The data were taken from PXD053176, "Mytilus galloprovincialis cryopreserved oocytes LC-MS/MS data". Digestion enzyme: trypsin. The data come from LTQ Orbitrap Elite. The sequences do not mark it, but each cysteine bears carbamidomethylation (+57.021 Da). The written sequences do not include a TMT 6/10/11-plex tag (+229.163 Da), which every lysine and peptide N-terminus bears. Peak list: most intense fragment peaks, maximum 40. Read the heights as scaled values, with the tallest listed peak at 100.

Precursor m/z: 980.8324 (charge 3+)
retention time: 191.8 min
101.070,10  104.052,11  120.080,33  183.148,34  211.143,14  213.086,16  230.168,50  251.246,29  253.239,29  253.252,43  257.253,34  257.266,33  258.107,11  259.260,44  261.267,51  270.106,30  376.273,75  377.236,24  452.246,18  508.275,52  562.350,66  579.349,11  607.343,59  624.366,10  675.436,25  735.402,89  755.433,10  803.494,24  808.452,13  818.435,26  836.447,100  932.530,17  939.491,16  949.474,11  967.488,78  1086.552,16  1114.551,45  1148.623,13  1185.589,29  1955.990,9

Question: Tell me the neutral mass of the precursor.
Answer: 2939.475 Da, obtained as 3 × (m/z − 1.00728).

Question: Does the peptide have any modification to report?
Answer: No, nothing to report.

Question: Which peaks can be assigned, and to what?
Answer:
* 376.273 = y1
* 562.350 = y2
* 675.436 = y3
* 803.494 = y4
* 932.530 = y5
* 377.236 = b1
* 508.275 = b2
* 607.343 = b3
* 735.402 = b4
* 836.447 = b5
* 967.488 = b6
* 1114.551 = b7
* 1185.589 = b8
* 1955.990 = y15-H2O
* 818.435 = b5-H2O
* 949.474 = b6-H2O
* 579.349 = a3
* 808.452 = a5
* 939.491 = a6
* 183.148 = internal-PI-CO
* 211.143 = internal-PI
* 213.086 = internal-PD
* 258.107 = internal-QE
* 270.106 = internal-PDG
* 101.070 = Q immonium
* 104.052 = M immonium
* 120.080 = F immonium
* 230.168 = tag ion

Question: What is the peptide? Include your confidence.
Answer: FMVQTMFAPDGPIESQEQLWK (99%)

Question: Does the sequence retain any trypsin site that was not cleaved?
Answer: Missed cleavages: none.

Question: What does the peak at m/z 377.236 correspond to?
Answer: The identity of the m/z 377.236 peak is b1: the first residue (F), charge 1+.

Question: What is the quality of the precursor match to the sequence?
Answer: That is an error of -7.3 ppm, since the calculated m/z is 980.8395.